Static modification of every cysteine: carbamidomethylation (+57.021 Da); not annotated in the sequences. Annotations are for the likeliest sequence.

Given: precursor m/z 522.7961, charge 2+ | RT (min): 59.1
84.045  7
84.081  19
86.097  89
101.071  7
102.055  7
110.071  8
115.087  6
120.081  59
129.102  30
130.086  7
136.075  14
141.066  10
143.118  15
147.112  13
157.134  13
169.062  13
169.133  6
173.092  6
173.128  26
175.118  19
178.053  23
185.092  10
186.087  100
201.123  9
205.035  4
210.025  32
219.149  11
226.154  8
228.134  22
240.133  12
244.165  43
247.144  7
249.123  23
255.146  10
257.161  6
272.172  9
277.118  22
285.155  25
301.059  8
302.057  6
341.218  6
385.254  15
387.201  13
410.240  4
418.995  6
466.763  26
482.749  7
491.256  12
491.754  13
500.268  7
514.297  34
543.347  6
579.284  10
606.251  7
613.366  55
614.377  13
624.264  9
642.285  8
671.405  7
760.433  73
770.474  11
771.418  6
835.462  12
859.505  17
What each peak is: {"y(1)": 175.118, "y(2)": 272.172, "y(3)": 385.254, "y(4)": 514.297, "y(5)": 613.366, "y(6)": 760.433, "y(7)": 859.505, "b(2)": 186.087, "b(3)": 285.155, "y(2)-17": 255.146, "b(2)-17": 169.062, "a(3)": 257.161, "int VF-28": 219.149, "int VF": 247.144, "L/I immonium": 86.097, "F immonium": 120.081}
Best match: ANVFVQ(deam)LPR, 0.99
PTMs: deamidation on Q6; Elemental formula: C48H77N13O13; Theoretical neutral mass: 1043.5764 Da; Share of listed intensity explained: 47%; Bond coverage: 7 of 8; Species: Homo sapiens; Observed mass: 1043.578 Da; Residues the ladder does not order: A1-N2

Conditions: Sample source (organism): Homo sapiens. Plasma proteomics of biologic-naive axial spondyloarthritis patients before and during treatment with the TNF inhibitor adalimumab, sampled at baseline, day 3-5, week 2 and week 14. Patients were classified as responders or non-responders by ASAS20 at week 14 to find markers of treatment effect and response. Sample details: material: depleted plasma; time: baseline; treatment: none (pre-treatment); clinical group: axial spondyloarthritis, responder. Enzyme: trypsin. The instrument in this experiment was Q Exactive HF.